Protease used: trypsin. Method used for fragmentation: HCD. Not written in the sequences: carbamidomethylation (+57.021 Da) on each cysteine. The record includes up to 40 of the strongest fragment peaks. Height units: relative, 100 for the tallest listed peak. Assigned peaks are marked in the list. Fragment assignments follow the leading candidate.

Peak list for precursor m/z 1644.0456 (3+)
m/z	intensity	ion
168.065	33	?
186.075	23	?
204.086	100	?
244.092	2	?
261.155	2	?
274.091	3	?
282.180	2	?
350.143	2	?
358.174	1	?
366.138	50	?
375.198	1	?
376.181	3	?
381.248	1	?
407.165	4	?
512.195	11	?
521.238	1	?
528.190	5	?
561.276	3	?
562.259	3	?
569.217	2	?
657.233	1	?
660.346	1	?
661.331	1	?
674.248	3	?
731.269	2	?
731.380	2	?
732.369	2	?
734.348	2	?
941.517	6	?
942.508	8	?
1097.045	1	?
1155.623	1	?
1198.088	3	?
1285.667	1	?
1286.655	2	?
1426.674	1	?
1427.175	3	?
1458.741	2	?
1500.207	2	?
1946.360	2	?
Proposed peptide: no peptide assigned